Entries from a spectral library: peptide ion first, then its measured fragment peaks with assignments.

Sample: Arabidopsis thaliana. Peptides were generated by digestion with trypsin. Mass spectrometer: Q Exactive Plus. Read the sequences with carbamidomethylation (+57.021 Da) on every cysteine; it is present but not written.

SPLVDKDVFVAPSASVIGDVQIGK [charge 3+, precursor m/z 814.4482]
1. (120.080,688) immonium F
2. (129.102,468) y1-H2O
3. (136.075,317)
4. (147.112,245) y1
5. (157.097,261) a2
6. (167.079,181) b2-H2O
7. (175.119,182)
8. (185.092,383) b2
9. (204.134,439) y2
10. (216.098,182)
11. (229.117,187)
12. (238.118,497) int(APS-H2O)
13. (243.131,177)
14. (256.127,343) int(APS)
15. (298.175,285) b3
16. (317.214,297) y3
17. (325.147,584)
18. (326.167,187)
19. (342.203,192)
20. (343.160,338) int(DVQ)
21. (445.276,194) y4
22. (513.267,246)
23. (544.341,242) y5
24. (635.854,354) y13²⁺
25. (716.390,897) y7
26. (816.377,248)
27. (829.465,1000) y8
28. (830.486,423)
29. (854.470,184) b8
30. (874.453,238)
31. (928.546,207) y9
32. (987.554,259)
33. (1001.538,354) b9
34. (1015.571,400) y10
35. (1016.588,251)
36. (1072.574,209) y21²⁺
37. (1100.598,405) b10
38. (1171.641,669) b11
39. (1174.647,175)
40. (1270.719,442) y13
Confidence in the match: 99%

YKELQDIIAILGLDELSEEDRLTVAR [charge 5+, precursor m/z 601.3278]
1. (101.071,81) immonium Q
2. (102.055,305) immonium E
3. (120.081,432)
4. (129.103,372)
5. (136.076,314) immonium Y
6. (143.118,458) int(LG-CO)
7. (157.133,442) int(IA-CO)
8. (171.112,243) int(LG)
9. (175.119,391) y1
10. (185.128,498) int(IA)
11. (189.086,175) int(SE-CO)
12. (199.181,330) int(II-CO)
13. (201.122,269) int(LS)
14. (217.081,287) int(SE)
15. (227.173,220) int(II)
16. (229.118,183) int(DI)
17. (245.075,442) int(DE)
18. (286.138,294) int(GLD)
19. (298.210,105) int(IIA)
20. (355.234,89) int(AILG)
21. (399.223,285) int(LGLD)
22. (415.182,92) int(GLDE)
23. (446.268,89) y4
24. (480.261,92) y8²⁺
25. (528.260,83)
26. (559.351,89) y5
27. (588.299,1000) y10²⁺
28. (644.849,425) y11²⁺
29. (709.369,324) y12²⁺
30. (709.853,81)
31. (766.880,443) y13²⁺
32. (777.373,403) b6
33. (851.942,376) y15²⁺
34. (890.460,603) b7
35. (891.450,154)
36. (908.479,93) y16²⁺
37. (908.973,191) y16²⁺ 13C
38. (1003.553,89) b8
39. (1074.585,521) b9
40. (1187.667,227) b10
Confidence in the match: 98%

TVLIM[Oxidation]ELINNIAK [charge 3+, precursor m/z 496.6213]
1. (101.071,44)
2. (102.054,77) immonium E
3. (120.080,168)
4. (129.102,143) y1-H2O
5. (130.086,96) y1-NH3
6. (136.075,44)
7. (147.112,125) y1
8. (173.127,1000) a2
9. (175.119,26)
10. (197.126,44)
11. (199.180,164) int(LI-CO)
12. (200.138,31) y2-H2O
13. (201.121,326) b2
14. (215.127,120)
15. (218.149,135) y2
16. (227.176,84) int(LI)
17. (228.134,102) int(IN)
18. (229.091,152) int(NN)
19. (261.125,32) int(IM[Oxidation])
20. (277.083,164) int(M[Oxidation]E)
21. (287.663,30)
22. (314.204,151) b3
23. (342.172,205) int(INN)
24. (374.207,88) int(LIM[Oxidation])
25. (390.170,122)
26. (427.292,50) b4
27. (439.250,34)
28. (445.276,39) y4
29. (503.246,86) int(LIM[Oxidation]E)
30. (542.294,33) y5-NH3
31. (559.312,347) y5
32. (590.278,26)
33. (672.403,476) y6
34. (675.386,28)
35. (685.352,38) b6-H2O
36. (703.365,100) b6
37. (785.475,50) y7
38. (798.434,26) b7-H2O
39. (914.532,44) y8
40. (1061.557,38) y9
Confidence in the match: 99%

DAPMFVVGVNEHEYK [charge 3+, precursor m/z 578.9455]
1. (120.080,728) immonium F
2. (129.103,312) y1-H2O
3. (141.065,158)
4. (147.112,207) y1
5. (153.101,640)
6. (155.081,149)
7. (159.077,899) a2
8. (171.148,190)
9. (175.119,229)
10. (185.165,1000)
11. (187.070,258) b2
12. (201.106,787)
13. (213.160,622)
14. (215.138,180)
15. (219.150,450)
16. (229.099,625)
17. (243.132,175)
18. (247.145,365)
19. (251.121,192)
20. (279.117,288)
21. (284.125,217) b3
22. (310.175,251) y2
23. (342.203,324)
24. (376.167,460) int(PMF)
25. (378.182,144) int(MFV)
26. (475.240,227)
27. (494.267,181)
28. (504.244,188)
29. (576.279,192) y4
30. (617.323,200)
31. (636.392,139)
32. (704.359,529)
33. (717.359,271) y12-H2O²⁺
34. (783.461,131)
35. (817.435,476)
36. (819.365,281) y6
37. (946.492,830)
38. (975.449,572) y8
39. (998.540,192)
40. (1074.511,425) y9
Confidence in the match: 99%

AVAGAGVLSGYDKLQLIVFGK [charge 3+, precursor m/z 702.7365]
1. (120.080,80) immonium F
2. (129.102,148) y1-H2O
3. (136.075,46) immonium Y
4. (143.118,1000) a2
5. (147.112,67) y1
6. (171.111,536) b2
7. (197.127,53)
8. (200.102,46) int(AGA)
9. (204.134,191) y2
10. (228.134,54) int(VAG)
11. (242.149,78) b3
12. (257.124,74) int(AGAG)
13. (257.159,56)
14. (271.139,73)
15. (285.153,91) int(GAGV)
16. (299.169,53) b4
17. (328.198,125)
18. (351.202,289) y3
19. (356.193,104)
20. (441.283,45)
21. (450.272,179) y4
22. (563.349,51) y5
23. (620.311,184)
24. (676.434,50) y6
25. (733.402,66)
26. (734.399,81) y13²⁺
27. (734.912,50)
28. (790.953,102) y14²⁺
29. (791.943,41)
30. (846.489,59)
31. (869.490,50) b18-H2O²⁺
32. (917.586,56) y8
33. (933.041,45) y18²⁺
34. (933.530,60)
35. (968.549,104) y19²⁺
36. (969.032,135)
37. (975.535,50)
38. (1018.553,43)
39. (1467.802,57) y13
40. (1468.806,60) y13 13C
Confidence in the match: 99%

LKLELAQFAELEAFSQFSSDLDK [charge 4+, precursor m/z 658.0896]
1. (101.071,93) immonium Q
2. (102.055,75) immonium E
3. (103.054,52)
4. (120.080,1000) immonium F
5. (129.103,225) y1-H2O
6. (136.075,79)
7. (147.113,74) y1
8. (175.119,42)
9. (185.090,49)
10. (191.117,50) int(FA-CO)
11. (201.087,80) int(AE)
12. (201.122,42)
13. (213.085,103)
14. (215.136,69) int(LE-CO)
15. (216.098,82) int(SQ)
16. (219.112,54) int(FA)
17. (235.108,25) int(FS)
18. (243.133,94) int(LE)
19. (262.138,70) y2
20. (314.172,68) int(ELA)
21. (348.152,43) int(FAE)
22. (375.226,40) y3
23. (443.216,40) int(AELE)
24. (490.247,42) y4
25. (564.353,25)
26. (577.288,66) y5
27. (578.276,44) y10-H2O²⁺
28. (597.389,25) b5
29. (664.304,245) y6
30. (668.432,23) b6
31. (796.495,94) b7
32. (811.387,206) y7
33. (812.377,80)
34. (882.976,22)
35. (907.491,56)
36. (922.402,40) y8-NH3
37. (1026.467,82) y9
38. (1143.658,40) b10
39. (1173.544,21) y10
40. (1244.569,42) y11
Confidence in the match: 99%